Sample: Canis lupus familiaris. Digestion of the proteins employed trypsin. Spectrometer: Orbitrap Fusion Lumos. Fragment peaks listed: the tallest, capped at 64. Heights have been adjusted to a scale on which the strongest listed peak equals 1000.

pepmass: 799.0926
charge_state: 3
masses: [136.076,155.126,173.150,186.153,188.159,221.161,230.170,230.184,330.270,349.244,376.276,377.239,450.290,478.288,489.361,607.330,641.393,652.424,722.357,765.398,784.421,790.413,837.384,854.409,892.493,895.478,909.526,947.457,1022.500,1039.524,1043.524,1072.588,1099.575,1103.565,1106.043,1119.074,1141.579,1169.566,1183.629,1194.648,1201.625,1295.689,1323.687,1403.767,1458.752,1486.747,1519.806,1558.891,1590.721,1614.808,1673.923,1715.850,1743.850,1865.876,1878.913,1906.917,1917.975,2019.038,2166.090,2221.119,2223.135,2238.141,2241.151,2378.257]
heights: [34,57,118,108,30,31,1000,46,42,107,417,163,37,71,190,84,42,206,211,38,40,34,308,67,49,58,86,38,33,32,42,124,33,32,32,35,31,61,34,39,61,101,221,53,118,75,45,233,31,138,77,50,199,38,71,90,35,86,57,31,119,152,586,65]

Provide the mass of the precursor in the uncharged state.
2394.256 Da = 3 × (m/z − 1.00728).

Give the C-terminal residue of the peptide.
Residue: lysine (K).

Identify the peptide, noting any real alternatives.
(+229.16)-FTEDDK(+229.16)EYQEYLK(+229.16)
Certainty: 99%
Other possibilities: none close

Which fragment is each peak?
y1 = 376.276; y2 = 489.361; y3 = 652.424; y5 = 909.526; y6 = 1072.588; y7 = 1201.625; y8 = 1558.891; y9 = 1673.923; y11 = 1917.975; y12 = 2019.038; b1 = 377.239; b2 = 478.288; b3 = 607.330; b4 = 722.357; b5 = 837.384; b6 = 1194.648; b7 = 1323.687; b8 = 1486.747; b9 = 1614.808; b10 = 1743.850; b11 = 1906.917; y5-NH3 = 892.493; y7-H2O = 1183.629; a1 = 349.244; a2 = 450.290; a7 = 1295.689; a8 = 1458.752; a10 = 1715.850; a11 = 1878.913; internal DK(+229.16)EY = 765.398; imm(Y) = 136.076; cleaved tag = 230.170